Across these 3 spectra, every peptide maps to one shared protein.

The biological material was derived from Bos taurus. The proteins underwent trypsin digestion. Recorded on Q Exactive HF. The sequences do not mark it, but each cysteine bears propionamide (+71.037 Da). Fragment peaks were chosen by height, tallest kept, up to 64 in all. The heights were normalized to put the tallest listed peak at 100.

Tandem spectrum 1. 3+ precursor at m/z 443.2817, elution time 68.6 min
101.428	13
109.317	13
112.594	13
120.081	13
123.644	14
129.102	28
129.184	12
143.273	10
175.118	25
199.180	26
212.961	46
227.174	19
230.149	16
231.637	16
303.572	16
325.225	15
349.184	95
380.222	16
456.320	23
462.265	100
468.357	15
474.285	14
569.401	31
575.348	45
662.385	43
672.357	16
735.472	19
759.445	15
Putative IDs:
#1 TKLLLPSLISSR: 99%
Identified fragments: {"y1+": 175.118, "int(LL-CO)": 199.180, "int(LL)": 227.174, "b2+": 230.149, "y4++": 231.637, "b3-H2O+": 325.225, "y3+": 349.184, "y7++": 380.222, "b4+": 456.320, "y4+": 462.265, "int(KLLL)": 468.357, "b5+": 569.401, "y5+": 575.348, "y6+": 662.385, "b7-H2O+": 735.472, "y7+": 759.445}

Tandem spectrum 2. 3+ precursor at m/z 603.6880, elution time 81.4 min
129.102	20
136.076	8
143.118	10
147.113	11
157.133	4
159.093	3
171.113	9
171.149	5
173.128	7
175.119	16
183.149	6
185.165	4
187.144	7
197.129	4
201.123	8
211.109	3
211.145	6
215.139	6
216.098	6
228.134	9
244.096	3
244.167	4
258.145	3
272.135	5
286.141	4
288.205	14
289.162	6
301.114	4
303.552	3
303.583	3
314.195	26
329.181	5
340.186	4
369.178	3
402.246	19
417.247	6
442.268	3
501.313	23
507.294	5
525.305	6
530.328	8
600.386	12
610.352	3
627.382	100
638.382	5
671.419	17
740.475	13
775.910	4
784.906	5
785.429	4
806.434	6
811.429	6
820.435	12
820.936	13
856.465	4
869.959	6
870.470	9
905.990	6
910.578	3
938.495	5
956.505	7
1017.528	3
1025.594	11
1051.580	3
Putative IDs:
#1 VQTLTLQDGLIPLEIR: 99%
Identified fragments: {"int(GL-CO)": 143.118, "int(GL)": 171.113, "y1+": 175.119, "int(IP-CO)": 183.149, "int(TL-CO)": 187.144, "int(TL-H2O)": 197.129, "b2-NH3+": 211.109, "int(IP)": 211.145, "int(TL)": 215.139, "b2+": 228.134, "int(DGL)": 286.141, "y2+": 288.205, "int(QDG)": 301.114, "y5++": 314.195, "b3+": 329.181, "int(PLE)": 340.186, "y3+": 417.247, "b4+": 442.268, "b5-H2O+": 525.305, "y4+": 530.328, "y5-NH3+": 610.352, "y5+": 627.382, "b6-H2O+": 638.382, "y6+": 740.475, "y8+": 910.578, "b9-H2O+": 938.495, "b9+": 956.505, "y9+": 1025.594, "b10-H2O+": 1051.580}

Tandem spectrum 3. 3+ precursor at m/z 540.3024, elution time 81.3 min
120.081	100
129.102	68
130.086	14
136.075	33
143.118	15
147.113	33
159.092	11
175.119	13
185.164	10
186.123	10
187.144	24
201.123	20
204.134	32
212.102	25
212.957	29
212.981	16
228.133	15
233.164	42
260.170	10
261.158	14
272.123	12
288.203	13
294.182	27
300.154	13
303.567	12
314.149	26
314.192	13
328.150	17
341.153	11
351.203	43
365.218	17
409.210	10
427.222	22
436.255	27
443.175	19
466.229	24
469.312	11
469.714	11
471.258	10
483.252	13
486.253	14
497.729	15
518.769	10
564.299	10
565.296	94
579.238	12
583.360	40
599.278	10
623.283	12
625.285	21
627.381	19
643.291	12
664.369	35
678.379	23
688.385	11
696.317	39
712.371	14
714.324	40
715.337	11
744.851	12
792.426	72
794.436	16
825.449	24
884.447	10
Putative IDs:
#1 GGLKLNPNFLVDFGK: 99%
Identified fragments: {"Imm-F": 120.081, "y1-H2O+": 129.102, "y1-NH3+": 130.086, "y1+": 147.113, "y2-H2O+": 186.123, "y2+": 204.134, "b3+": 228.133, "y3+": 351.203, "y4+": 466.229, "b5+": 469.312, "b9++": 471.258, "y9++": 518.769, "y5+": 565.296, "b6+": 583.360, "y6+": 678.379, "y7+": 825.449}
Apparently also in the isolation window: DPTEVTAIGAVEAAFK/3 at m/z 540.28, with y2+ 294.182, y3+ 365.218, y4+ 436.255, b4+ 443.175, b6+ 643.291, y6+ 664.369, b7+ 714.324, y8+ 792.426

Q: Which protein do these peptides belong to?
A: Methanethiol oxidase (SELENBP1, Q2KJ32).

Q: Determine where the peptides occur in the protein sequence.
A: TKLLLPSLISSR (92-103), VQTLTLQDGLIPLEIR (239-254), GGLKLNPNFLVDFGK (434-448).

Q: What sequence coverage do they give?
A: 43 of 472 residues, which is 9%.